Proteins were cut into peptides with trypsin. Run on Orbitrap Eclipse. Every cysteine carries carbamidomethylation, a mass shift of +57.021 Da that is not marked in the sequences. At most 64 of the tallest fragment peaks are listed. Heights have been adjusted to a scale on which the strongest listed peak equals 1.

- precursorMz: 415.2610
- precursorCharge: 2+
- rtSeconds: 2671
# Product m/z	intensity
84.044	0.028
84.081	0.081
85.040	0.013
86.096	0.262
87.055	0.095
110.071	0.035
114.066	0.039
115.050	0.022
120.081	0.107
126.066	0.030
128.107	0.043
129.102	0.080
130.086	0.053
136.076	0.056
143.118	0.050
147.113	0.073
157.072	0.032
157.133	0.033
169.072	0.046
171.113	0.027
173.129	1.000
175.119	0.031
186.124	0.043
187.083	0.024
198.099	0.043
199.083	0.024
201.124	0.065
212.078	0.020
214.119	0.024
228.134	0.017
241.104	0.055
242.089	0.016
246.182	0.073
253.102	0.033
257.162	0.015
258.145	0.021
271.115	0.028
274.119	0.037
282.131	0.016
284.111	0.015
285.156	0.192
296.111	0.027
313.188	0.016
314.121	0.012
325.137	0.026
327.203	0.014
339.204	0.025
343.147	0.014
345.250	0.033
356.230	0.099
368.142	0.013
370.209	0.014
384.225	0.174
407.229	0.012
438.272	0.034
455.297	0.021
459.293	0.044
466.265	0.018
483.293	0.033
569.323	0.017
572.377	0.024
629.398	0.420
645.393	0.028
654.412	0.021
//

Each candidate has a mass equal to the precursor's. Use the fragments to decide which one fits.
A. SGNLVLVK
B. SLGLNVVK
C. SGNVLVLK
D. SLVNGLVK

B; SLGLNVVK. How many b and y ions does each candidate match? 2 for A, 8 for B, 1 for C and 4 for D.

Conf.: confident
Matched peaks:
| m/z | ion |
|---|---|
| 84.081 | immonium K-NH3 |
| 86.096 | immonium L/I |
| 87.055 | immonium N |
| 129.102 | y1-H2O |
| 130.086 | y1-NH3 |
| 143.118 | LG-CO internal |
| 147.113 | y1 |
| 171.113 | LG internal |
| 173.129 | a2 |
| 186.124 | NV-CO internal |
| 201.124 | b2 |
| 214.119 | NV internal |
| 228.134 | LN internal |
| 246.182 | y2 |
| 258.145 | b3 |
| 285.156 | GLN internal |
| 313.188 | NVV internal |
| 327.203 | LNV internal |
| 345.250 | y3 |
| 384.225 | GLNV internal |
| 459.293 | y4 |
| 572.377 | y5 |
| 629.398 | y6 |